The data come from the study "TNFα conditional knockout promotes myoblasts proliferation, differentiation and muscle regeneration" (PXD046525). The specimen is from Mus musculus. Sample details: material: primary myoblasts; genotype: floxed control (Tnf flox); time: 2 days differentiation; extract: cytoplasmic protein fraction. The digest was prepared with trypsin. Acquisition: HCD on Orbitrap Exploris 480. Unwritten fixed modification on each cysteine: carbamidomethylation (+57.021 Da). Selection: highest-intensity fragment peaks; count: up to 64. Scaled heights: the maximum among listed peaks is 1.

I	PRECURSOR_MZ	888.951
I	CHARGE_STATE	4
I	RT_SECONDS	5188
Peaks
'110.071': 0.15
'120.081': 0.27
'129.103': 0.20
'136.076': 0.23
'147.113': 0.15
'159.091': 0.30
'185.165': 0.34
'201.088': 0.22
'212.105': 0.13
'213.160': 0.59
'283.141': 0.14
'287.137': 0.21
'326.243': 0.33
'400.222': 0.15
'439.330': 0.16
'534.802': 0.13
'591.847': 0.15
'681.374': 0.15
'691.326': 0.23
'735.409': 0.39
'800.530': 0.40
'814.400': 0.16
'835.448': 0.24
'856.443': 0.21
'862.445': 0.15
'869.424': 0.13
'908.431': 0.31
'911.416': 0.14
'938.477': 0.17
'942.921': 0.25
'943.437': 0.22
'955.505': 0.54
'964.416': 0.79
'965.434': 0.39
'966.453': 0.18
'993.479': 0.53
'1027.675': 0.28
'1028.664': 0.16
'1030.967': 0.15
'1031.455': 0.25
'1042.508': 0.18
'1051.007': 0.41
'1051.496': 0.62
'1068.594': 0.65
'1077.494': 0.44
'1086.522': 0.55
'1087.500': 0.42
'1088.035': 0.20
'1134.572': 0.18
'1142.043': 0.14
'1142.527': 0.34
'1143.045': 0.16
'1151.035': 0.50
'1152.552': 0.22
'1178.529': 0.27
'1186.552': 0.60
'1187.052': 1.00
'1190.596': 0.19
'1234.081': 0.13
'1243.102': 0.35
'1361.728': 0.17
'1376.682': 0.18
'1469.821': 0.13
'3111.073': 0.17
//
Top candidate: VLLLSEDGQILAEADGLSTNHWLIGTDQCVER
Chance of being right: 0.99
Formula: C153H246N42O53S | Theoretical neutral mass: 3551.7566 Da | Share of listed intensity explained: 57% | Backbone bonds with an ion: 17 of 31 | Protein: N-acetyl-D-glucosamine kinase (Nagk, Q9QZ08) | Position in protein: 17-48 | Organism: Mus musculus
Interpreted peaks: 110.071: imm H | 159.091: imm W | 185.165: a2 | 201.088: AE internal | 213.160: b2 | 287.137: y2-NH3 | 326.243: b3 | 439.330: b4 | 691.326: y5 | 814.400: y13(2+) | 908.431: y15(2+) | 938.477: b9-NH3 | 955.505: b9 | 964.416: y8 | 993.479: y17(2+) | 1051.007: y18(2+) | 1068.594: b10 | 1077.494: y9 | 1086.522: y19(2+) | 1142.043: y20-H2O(2+) | 1142.527: y20-NH3(2+) | 1151.035: y20(2+) | 1186.552: y21(2+) | 1187.052: y21(2+) 13C | 1190.596: y10 | 1234.081: y22-H2O(2+) | 1243.102: y22(2+) | 1376.682: y11